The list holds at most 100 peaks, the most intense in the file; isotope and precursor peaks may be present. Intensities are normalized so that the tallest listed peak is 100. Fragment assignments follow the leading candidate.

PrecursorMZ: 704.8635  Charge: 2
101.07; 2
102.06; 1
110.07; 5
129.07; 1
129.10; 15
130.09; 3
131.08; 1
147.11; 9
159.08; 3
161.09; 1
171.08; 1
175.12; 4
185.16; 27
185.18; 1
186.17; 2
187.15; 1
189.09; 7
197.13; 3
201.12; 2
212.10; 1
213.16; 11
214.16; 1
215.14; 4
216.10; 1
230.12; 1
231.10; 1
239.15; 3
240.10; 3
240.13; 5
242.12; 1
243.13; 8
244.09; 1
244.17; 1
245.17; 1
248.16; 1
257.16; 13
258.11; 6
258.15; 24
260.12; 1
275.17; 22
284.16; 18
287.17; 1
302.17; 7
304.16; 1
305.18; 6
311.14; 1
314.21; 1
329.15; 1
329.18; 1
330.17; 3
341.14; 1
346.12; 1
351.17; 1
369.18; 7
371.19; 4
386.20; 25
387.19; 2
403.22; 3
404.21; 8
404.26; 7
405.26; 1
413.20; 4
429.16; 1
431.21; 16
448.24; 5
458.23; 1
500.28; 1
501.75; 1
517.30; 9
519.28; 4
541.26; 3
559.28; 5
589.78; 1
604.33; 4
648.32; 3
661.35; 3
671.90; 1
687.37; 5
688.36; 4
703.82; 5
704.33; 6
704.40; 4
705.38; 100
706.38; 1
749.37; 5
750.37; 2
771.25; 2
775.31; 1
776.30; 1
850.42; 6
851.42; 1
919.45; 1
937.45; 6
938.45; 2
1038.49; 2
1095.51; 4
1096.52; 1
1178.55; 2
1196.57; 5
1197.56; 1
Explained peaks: 147.11 -> y1 +K, 248.16 -> y2 +T, 305.18 -> y3 +G, 519.28 -> y5 +DV, 648.32 -> y6 +E, 749.37 -> y7 +T, 850.42 -> y8 +T, 937.45 -> y9 +S, 1038.49 -> y10 +T, 1095.51 -> y11 +G, 1196.57 -> y12 +T, 213.16 -> b2 +VL, 314.21 -> b3 +T, 129.10 -> y1-H2O, 130.09 -> y1-NH3, 287.17 -> y3-H2O, 919.45 -> y9-H2O, 1178.55 -> y12-H2O, 589.78 -> y12-H2O 2+, 185.16 -> a2, 240.13 -> internal-VGT-H2O, 242.12 -> internal-TGT-H2O, 258.15 -> internal-VGT, 260.12 -> internal-TGT, 346.12 -> internal-TED, 102.06 -> imm. E, 186.17 -> a2 M+1, 214.16 -> b2 M+1, 750.37 -> y7 M+1, 851.42 -> y8 M+1, 938.45 -> y9 M+1, 1096.52 -> y11 M+1
Possible peptides:
1. VLTGTSTTEDVGTK | confident
Mods: none
Molecular formula: C58H101N15O25
Calculated mass: 1407.7093 Da
Error: +2.2 ppm
Share of listed intensity explained: 30%
Bond coverage: 11 of 13
Protein match: Crh-like protein (NCU05974, Q7S222)
Protein's organism: Neurospora crassa

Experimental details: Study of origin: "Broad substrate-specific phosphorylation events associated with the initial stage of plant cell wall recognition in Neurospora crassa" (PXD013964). Species sampled: Neurospora crassa. Sample conditions: strain: FGSC 2489; genotype: wild type; medium: Vogel's salts, pre-grown on 2% sucrose; treatment: D-xylose; dose: 2 mM; time: 2 minute. Protease used: trypsin. Instrument: Q Exactive.